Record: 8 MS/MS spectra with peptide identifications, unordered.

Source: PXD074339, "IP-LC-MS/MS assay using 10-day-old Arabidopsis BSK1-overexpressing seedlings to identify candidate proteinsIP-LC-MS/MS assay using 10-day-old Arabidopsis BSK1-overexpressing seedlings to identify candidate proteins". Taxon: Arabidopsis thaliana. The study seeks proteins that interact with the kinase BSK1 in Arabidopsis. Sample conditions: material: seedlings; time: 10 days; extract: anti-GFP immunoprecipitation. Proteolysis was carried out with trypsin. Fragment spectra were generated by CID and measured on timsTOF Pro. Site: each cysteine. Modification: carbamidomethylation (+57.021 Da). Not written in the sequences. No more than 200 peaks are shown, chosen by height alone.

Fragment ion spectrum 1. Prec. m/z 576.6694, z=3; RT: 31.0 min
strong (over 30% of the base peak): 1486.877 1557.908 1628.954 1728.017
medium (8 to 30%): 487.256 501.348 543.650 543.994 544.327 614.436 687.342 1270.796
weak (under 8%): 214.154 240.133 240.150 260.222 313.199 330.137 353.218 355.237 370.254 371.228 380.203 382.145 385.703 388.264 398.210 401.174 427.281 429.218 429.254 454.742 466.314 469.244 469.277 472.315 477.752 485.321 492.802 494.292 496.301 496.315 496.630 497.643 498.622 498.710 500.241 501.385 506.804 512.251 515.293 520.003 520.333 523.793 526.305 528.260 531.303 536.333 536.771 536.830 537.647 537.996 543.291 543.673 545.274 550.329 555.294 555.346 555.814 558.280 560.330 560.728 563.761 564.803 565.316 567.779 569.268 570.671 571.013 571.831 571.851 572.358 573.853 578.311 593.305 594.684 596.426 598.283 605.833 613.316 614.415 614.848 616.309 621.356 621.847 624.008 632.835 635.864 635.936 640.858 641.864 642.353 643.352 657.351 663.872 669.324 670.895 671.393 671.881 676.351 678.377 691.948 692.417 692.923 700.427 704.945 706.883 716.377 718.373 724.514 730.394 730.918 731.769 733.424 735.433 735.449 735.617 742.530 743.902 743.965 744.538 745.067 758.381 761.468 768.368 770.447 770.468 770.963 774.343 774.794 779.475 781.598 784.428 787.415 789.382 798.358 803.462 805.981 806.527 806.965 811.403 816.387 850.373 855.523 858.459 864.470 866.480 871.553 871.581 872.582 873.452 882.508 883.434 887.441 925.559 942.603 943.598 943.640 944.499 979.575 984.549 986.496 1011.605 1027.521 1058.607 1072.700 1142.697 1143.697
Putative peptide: VAASEKAEAEKIIQIK
P(correct): 0.99
Other contenders: none in contention
Fragment ions:
1557.908 y14
1728.017 parent
1628.954 y15
1486.877 y13
1270.796 y11
614.436 y5
543.650 y15+++
501.348 y4
700.427 y12++
1142.697 y10
770.447 y14-H2O++
742.530 y6
735.433 y13-NH3++
1143.697 y10 13C
571.851 y10++
986.496 b10
871.581 y7
330.137 int EAE
605.833 b12-NH3++
805.981 y15-H2O++
872.582 y7 13C
570.671 parent-H2O+++
388.264 y3
942.603 y8
572.358 y10++ 13C
536.333 y9++
427.281 y7-H2O++
536.830 y9++ 13C
943.598 y8 13C
401.174 int AEAE
370.254 y3-H2O
355.237 int IIQ

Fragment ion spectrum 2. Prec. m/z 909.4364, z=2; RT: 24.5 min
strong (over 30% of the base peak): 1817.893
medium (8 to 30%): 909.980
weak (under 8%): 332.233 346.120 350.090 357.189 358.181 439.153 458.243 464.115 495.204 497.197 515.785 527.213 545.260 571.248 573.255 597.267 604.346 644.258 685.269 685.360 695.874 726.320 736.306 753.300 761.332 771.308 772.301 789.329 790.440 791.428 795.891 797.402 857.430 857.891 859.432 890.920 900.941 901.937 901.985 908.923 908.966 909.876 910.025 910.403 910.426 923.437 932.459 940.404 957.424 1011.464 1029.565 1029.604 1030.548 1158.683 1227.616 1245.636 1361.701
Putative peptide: NIETDSEPAAWGSQGKK
P(correct): 0.90
Other contenders: none in contention
Fragment ions:
1029.565 y10
790.440 y7
604.346 y6
789.329 b7
761.332 a7
795.891 y15++
940.404 b9-NH3
332.233 y3
573.255 b5
772.301 b7-NH3
900.941 parent-NH3++
545.260 a5
458.243 y9-NH3++
1227.616 y12-H2O
771.308 b7-H2O
957.424 b9
1245.636 y12

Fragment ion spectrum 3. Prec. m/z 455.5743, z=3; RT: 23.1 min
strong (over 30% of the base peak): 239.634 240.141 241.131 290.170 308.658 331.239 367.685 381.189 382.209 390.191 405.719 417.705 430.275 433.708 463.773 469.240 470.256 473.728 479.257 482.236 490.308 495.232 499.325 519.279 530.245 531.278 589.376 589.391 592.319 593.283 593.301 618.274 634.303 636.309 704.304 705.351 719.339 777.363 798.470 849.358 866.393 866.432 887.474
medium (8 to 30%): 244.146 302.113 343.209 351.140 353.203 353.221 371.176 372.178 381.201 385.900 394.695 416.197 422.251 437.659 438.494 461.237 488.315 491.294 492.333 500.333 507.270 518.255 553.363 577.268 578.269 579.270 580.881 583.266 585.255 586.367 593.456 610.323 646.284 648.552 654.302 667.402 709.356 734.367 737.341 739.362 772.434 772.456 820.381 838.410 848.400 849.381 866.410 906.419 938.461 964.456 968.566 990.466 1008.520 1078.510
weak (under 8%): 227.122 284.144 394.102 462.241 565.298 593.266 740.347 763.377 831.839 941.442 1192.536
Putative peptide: SRHPDWSPAAIK
P(correct): 0.90
Other contenders: none in contention
Fragment ions:
593.283 b5
433.708 b7++
390.191 b6++
331.239 y3
499.325 y5
887.474 y8
482.236 b8++
866.393 b7
239.634 b4++
849.358 b7-NH3
772.434 y7
244.146 b2
381.201 b3
586.367 y6
353.203 a3
461.237 b4-NH3
500.333 y5 13C
848.400 b7-H2O
462.241 b4-NH3 13C

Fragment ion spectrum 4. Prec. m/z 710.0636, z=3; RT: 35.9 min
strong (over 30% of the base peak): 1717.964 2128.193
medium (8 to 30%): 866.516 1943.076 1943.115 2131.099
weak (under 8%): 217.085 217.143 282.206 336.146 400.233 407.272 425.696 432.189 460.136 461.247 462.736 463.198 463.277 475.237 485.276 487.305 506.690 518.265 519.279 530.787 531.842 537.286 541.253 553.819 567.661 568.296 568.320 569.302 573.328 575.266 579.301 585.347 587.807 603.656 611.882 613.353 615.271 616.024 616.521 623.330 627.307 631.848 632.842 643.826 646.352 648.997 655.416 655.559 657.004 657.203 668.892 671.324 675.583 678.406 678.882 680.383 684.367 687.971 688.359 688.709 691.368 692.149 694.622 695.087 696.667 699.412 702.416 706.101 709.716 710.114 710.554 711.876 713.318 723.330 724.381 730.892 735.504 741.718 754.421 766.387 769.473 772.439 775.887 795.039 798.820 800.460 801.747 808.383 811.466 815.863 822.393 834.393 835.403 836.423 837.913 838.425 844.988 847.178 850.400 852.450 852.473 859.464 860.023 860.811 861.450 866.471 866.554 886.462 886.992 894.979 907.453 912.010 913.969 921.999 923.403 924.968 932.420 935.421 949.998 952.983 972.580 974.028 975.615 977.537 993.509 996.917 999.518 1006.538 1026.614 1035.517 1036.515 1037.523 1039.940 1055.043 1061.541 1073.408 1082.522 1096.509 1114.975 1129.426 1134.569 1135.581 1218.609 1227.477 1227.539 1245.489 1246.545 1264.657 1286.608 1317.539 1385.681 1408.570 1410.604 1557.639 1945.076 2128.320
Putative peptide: GKPQPHFDQVKPALPALER
P(correct): 0.90
Other contenders: none in contention
Fragment ions:
2128.193 parent
1717.964 y15
1943.076 y17
866.516 y8
772.439 b14++
680.383 b12++
977.537 b18++
631.848 b11++
585.347 y5
668.892 y12++
769.473 y7
568.320 y5-NH3
623.330 b11-NH3++
859.464 y15++
518.265 b9++
1036.515 b9 13C
1134.569 b10
1035.517 b9
907.453 b8

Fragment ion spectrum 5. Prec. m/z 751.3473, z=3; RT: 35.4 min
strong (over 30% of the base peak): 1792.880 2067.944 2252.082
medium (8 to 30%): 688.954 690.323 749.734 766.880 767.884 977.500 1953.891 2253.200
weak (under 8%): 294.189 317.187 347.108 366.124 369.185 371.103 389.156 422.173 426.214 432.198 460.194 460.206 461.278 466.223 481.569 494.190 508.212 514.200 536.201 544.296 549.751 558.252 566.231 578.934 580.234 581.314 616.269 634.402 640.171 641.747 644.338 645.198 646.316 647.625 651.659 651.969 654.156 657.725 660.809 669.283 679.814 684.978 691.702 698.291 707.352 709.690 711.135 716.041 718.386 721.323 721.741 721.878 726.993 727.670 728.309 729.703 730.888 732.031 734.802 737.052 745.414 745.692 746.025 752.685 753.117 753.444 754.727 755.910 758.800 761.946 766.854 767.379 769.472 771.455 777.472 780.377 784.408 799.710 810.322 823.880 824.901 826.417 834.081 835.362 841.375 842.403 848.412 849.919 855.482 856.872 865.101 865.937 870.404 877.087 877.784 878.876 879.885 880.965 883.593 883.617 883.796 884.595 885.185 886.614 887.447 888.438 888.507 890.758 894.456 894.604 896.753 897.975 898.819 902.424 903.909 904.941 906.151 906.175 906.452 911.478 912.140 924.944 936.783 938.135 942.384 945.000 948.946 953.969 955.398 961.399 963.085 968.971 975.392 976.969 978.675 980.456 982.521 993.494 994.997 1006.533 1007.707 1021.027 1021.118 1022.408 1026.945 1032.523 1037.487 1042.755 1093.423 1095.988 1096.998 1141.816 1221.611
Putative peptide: AIDCPYPCDKTCHNLIFK
P(correct): 0.90
Other contenders: none in contention
Fragment ions:
1792.880 y14
2067.944 y16
766.880 y12++
767.379 y12++ 13C
432.198 a4
460.194 b4
746.025 parent-NH3+++ 13C
976.969 y15++
888.438 y14-NH3++
771.455 y6
294.189 y2
634.402 y5
745.692 parent-NH3+++
848.412 y13++
389.156 int IDC

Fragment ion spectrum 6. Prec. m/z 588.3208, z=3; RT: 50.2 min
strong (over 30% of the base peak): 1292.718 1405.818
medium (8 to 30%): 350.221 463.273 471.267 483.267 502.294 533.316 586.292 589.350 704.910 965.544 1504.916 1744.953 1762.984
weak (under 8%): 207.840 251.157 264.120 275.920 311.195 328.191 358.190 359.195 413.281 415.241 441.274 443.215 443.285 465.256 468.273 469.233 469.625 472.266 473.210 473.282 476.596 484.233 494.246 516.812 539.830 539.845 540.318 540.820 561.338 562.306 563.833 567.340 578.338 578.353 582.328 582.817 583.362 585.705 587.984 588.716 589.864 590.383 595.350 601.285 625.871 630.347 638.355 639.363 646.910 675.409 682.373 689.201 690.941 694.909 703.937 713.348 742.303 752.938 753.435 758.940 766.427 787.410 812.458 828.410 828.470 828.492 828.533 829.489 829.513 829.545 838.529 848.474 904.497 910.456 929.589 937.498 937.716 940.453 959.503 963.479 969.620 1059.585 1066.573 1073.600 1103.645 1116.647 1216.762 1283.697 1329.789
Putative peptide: (-17.03)-QFVIDVLHPGRANVSK
P(correct): 0.85
Other contenders: none in contention
Fragment ions:
1405.818 y13
1292.718 y12
1762.984 parent
965.544 y9
586.292 b5
483.267 y9++
350.221 int VLH
471.267 b4
502.294 y14+++
828.470 y8
582.328 parent-H2O+++
328.191 int VID
638.355 y12-NH3++
441.274 int IDVL
472.266 b4 13C
752.938 y14++
753.435 y14++ 13C

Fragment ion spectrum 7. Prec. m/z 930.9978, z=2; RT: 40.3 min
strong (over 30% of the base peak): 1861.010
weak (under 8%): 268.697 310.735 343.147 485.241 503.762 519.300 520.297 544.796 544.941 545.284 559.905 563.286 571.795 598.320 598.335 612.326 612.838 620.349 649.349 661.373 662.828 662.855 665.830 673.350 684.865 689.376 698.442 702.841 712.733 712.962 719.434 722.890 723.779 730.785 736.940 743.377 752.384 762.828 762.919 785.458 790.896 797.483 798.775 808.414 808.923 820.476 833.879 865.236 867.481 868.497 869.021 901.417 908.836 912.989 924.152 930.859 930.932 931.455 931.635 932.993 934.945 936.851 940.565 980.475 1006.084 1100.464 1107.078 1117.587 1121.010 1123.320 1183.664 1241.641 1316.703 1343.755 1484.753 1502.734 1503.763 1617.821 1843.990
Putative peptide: EQLNLRESATVTCLVK
P(correct): 0.90
Other contenders: none in contention
Fragment ions:
662.855 b12-H2O++
808.923 b14++ 13C
563.286 b10-NH3++
620.349 y5
808.414 b14++
612.326 b11-H2O++
485.241 b4
571.795 b10++
545.284 y10-H2O++
1502.734 b13
1241.641 b11
598.320 b5
519.300 y4

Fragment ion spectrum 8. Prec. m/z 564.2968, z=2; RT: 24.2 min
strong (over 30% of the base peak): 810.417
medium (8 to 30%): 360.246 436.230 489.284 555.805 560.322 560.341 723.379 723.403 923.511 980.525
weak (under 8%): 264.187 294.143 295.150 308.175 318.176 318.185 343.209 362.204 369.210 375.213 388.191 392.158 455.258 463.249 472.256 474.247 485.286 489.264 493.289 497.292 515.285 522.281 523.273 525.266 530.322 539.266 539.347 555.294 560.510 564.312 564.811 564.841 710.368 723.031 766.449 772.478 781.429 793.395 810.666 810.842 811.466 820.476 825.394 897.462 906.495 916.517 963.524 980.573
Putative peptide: FGISYAEGKR
P(correct): 0.99
Other contenders: none in contention
Fragment ions:
810.417 y7
723.379 y6
489.284 y4
560.322 y5
980.525 y9
923.511 y8
360.246 y3
362.204 y6++
343.209 y3-NH3
793.395 y7-NH3
318.185 b3
555.294 parent-H2O++
825.394 b8
472.256 y4-NH3